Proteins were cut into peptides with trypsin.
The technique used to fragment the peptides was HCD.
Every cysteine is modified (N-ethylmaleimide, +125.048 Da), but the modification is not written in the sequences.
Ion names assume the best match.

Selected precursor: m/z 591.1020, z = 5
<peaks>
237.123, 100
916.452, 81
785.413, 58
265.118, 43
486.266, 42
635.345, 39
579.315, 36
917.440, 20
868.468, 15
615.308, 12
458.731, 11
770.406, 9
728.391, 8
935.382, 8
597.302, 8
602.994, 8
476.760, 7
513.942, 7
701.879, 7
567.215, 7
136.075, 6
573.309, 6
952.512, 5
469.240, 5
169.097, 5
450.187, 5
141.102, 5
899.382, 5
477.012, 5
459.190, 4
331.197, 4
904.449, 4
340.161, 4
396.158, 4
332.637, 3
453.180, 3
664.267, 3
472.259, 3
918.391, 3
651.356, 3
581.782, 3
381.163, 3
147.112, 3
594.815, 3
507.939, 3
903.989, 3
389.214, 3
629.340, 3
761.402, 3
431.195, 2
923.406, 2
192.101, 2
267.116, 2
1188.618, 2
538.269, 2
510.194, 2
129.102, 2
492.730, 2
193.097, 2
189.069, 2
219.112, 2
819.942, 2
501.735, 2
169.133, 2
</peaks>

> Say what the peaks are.
147.112 = y1 +K, 331.197 = y3 +PS, 1188.618 = y11, 594.815 = y11(2+), 651.356 = y12(2+) +I, 701.879 = y13(2+) +T, 770.406 = y14(2+) +H, 513.942 = y14(3+), 819.942 = y15(2+) +V, 868.468 = y16(2+) +P, 579.315 = y16(3+), 903.989 = y17(2+) +A, 602.994 = y17(3+), 952.512 = y18(2+) +P, 635.345 = y18(3+), 510.194 = b5, 567.215 = b6 +G, 664.267 = b7 +P, 332.637 = b7(2+), 381.163 = b8(2+) +P, 935.382 = b10 +SS, 129.102 = y1-H2O, 761.402 = y14-H2O(2+), 459.190 = b10-H2O(2+)

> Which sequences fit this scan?
1. ADDHAGPPSSIPAPVHTISLSTRPSEPSK: 0.99

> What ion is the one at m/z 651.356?
The peak at m/z 651.356 comes from y12(2+), that is, the last 12 residues (ISLSTRPSEPSK), charge 2+.

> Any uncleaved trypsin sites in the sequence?
No missed cleavages.

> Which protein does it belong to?
DUF3835 domain-containing protein (FGENESH: predicted gene_8.35, A0A0K3CF43, Rhodotorula toruloides), residues 551 to 579.